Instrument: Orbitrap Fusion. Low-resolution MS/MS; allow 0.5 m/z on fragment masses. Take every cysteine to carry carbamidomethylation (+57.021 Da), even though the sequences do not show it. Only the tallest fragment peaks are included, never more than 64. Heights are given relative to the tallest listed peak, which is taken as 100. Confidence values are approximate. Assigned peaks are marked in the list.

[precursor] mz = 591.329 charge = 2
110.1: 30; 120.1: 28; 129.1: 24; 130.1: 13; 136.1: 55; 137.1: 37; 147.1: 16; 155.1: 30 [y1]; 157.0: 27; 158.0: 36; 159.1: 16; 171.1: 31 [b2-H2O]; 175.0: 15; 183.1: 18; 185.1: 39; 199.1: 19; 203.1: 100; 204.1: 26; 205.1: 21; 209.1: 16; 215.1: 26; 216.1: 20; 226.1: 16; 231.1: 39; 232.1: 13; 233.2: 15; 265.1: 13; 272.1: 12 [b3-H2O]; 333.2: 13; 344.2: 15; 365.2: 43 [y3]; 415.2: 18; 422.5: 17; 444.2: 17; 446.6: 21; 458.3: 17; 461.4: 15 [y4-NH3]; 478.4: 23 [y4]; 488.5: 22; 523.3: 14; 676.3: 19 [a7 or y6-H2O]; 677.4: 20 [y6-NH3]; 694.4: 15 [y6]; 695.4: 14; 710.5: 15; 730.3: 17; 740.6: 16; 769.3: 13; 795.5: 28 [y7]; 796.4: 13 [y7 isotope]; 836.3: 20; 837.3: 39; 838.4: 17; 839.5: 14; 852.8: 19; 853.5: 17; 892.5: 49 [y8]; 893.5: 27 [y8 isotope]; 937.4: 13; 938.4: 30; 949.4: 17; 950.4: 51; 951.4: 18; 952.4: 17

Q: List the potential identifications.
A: TSTPTTDLPIK(+8)
Est. probability: 0.98

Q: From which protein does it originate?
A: DNA-binding protein SATB2 (SATB2, Q9UPW6), residues 465 to 475.

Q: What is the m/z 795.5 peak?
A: m/z 795.5 = y7; the last 7 residues (TTDLPIK), charge 1+.

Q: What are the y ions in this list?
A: y1, y3, y4, y6, y7 and y8.